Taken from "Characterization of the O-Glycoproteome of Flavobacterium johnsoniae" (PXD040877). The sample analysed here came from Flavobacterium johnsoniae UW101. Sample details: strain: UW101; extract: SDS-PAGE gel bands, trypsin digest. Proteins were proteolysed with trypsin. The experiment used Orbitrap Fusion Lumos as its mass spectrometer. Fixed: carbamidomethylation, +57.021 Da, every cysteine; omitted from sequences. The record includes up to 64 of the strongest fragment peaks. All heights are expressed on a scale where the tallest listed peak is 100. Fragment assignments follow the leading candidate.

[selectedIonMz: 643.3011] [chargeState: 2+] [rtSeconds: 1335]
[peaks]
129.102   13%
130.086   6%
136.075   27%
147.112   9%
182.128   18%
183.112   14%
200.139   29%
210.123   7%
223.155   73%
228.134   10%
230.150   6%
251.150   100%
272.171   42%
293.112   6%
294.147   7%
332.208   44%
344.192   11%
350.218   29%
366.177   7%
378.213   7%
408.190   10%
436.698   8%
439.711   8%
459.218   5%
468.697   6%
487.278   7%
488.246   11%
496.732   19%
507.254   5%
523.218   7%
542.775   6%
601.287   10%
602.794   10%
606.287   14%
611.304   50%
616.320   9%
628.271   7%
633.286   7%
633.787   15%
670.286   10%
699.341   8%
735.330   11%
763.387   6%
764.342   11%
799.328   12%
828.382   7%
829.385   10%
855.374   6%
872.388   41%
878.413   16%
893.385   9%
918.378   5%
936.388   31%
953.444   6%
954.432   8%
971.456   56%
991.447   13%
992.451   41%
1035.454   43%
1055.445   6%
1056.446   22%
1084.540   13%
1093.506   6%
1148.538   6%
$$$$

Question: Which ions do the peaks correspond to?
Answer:
y1	147.112
y2	294.147
y3	408.190
y4	523.218
y5	670.286
y6	799.328
y7	936.388
y7^2	468.697
y8	1035.454
y9	1148.538
b2	251.150
b3	350.218
b4	487.278
b5	616.320
b6	763.387
b7	878.413
b7^2	439.711
b8	992.451
b8^2	496.732
y1-H2O	129.102
y1-NH3	130.086
y2-CH4SO	230.150
y3-CH4SO	344.192
y4-CH4SO	459.218
y5-CH4SO	606.287
y6-CH4SO	735.330
y7-CH4SO	872.388
y7-H2O	918.378
y7-CH4SO^2	436.698
y8-CH4SO	971.456
y9-CH4SO	1084.540
b3-H2O	332.208
a2	223.155
precursor-CH4SO^2	611.304
int(VHE)	366.177

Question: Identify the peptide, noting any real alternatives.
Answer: HLVHEFDNM[Oxidation]K (0.99)

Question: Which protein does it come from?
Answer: Hypothetical lipoprotein (Fjoh_2300, A5FHJ6), residues 119 to 128.

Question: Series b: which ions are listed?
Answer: b2, b3, b4, b5, b6, b7 and b8.

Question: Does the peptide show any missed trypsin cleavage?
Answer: Missed cleavages: none.

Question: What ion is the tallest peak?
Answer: The ion at m/z 251.150 is b2, corresponding to the first 2 residues (HL), charge 1+.